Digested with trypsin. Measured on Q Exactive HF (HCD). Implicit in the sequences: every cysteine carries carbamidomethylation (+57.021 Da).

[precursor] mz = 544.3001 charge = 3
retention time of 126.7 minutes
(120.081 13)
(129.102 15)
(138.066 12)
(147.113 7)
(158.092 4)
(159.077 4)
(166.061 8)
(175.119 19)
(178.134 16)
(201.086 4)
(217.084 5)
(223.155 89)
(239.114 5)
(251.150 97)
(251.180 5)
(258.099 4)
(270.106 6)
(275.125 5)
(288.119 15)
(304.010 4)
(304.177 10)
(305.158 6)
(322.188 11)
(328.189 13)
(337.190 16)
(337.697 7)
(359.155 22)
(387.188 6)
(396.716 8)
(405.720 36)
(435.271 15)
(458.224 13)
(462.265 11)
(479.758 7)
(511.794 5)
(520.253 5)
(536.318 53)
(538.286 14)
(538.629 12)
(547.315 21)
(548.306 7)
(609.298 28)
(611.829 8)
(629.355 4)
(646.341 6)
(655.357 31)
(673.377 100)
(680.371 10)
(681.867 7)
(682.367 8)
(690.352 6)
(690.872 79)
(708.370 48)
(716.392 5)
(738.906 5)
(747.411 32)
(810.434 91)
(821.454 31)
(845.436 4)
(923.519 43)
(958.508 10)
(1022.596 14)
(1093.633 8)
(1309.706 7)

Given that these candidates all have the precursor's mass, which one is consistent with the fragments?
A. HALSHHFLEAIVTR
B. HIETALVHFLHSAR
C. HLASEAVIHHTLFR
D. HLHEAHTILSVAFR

Candidate C. Matches among the b and y ions: 6 for A, 4 for B, 26 for C and 7 for D.

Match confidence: 0.99
Fragment assignments:
- 120.081: Imm-F
- 158.092: y1-NH3
- 159.077: internal-AS
- 175.119: y1
- 201.086: internal-EA
- 223.155: a2
- 239.114: internal-HT
- 251.150: b2
- 270.106: internal-ASE-H2O
- 275.125: internal-HH
- 288.119: internal-ASE
- 304.177: b3-H2O
- 305.158: b6++
- 322.188: b3
- 328.189: y5-H2O++
- 337.190: y5++
- 359.155: internal-ASEA
- 387.188: internal-SEAV
- 396.716: y6-H2O++
- 405.720: y6++
- 435.271: y3
- 462.265: y7++
- 479.758: b9++
- 511.794: y8++
- 520.253: b5-H2O
- 536.318: y4
- 538.286: p-H2O+++
- 538.629: p-NH3+++
- 547.315: y9++
- 609.298: b6
- 611.829: y10++
- 646.341: b12-H2O++
- 655.357: b12++
- 673.377: y5
- 680.371: a7
- 681.867: y12-H2O++
- 682.367: y12-NH3++
- 690.352: b7-H2O
- 690.872: y12++
- 708.370: b7
- 738.906: y13-NH3++
- 747.411: y13++
- 810.434: y6
- 821.454: b8
- 923.519: y7
- 958.508: b9
- 1022.596: y8
- 1093.633: y9
- 1309.706: b12